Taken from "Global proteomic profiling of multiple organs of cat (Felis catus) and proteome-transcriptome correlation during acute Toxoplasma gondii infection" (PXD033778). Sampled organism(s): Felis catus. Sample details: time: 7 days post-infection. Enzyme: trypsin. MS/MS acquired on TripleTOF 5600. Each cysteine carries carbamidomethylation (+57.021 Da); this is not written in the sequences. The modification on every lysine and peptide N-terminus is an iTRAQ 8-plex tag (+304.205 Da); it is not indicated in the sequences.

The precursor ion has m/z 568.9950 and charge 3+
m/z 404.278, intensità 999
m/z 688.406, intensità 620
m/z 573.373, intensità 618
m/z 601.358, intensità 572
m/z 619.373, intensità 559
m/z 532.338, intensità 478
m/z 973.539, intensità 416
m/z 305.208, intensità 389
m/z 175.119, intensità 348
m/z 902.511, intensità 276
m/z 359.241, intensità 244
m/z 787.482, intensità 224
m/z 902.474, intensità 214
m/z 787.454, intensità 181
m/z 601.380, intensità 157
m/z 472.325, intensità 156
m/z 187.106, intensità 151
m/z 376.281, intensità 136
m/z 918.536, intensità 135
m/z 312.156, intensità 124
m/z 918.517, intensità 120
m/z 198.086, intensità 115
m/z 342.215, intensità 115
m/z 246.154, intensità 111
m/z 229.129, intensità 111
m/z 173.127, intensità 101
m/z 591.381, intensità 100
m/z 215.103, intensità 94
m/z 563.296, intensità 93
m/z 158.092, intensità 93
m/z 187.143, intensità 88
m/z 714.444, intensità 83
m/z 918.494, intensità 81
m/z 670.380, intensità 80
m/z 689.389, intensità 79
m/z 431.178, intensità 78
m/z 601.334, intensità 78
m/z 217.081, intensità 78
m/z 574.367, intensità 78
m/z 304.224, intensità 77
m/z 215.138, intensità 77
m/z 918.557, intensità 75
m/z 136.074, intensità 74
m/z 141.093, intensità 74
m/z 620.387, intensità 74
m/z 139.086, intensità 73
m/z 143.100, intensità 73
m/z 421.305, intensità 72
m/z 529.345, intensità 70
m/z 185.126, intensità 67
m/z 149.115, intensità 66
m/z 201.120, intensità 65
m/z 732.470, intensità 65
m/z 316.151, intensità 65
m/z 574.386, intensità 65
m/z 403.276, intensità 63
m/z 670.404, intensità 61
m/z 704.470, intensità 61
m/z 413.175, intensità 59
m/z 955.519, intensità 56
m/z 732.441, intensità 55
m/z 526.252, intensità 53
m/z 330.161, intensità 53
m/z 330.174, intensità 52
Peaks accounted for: 175.12 is y1; 246.15 is y2; 359.24 is y3; 472.33 is y4; 573.37 is y5; 688.41 is y6; 787.45 is y7; 902.51 is y8; 973.54 is y9; 404.28 is b1; 532.34 is b2; 619.37 is b3; 732.47 is b4; 918.52 is b6; 158.09 is y1-17; 229.13 is y2-17; 342.22 is y3-17; 670.38 is y6-18; 955.52 is y9-18; 601.36 is b3-18; 714.44 is b4-18; 376.28 is a1; 591.38 is a3; 187.11 is DV-28 internal; 187.14 is TI-28 internal; 215.10 is DV internal; 215.14 is TI internal; 217.08 is DT internal; 316.15 is VDT internal; 431.18 is DVDT internal
Peptide candidates:
#1 VQSLADVDTILAR (0.99)
Mods: only the fixed ones
Theoretical neutral mass: 1703.9725 Da
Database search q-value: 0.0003
Protein match: Laminin subunit beta 2 (LAMB2, A0ABI8ASV9)
Species: Felis catus
Measured neutral mass: 1703.963 Da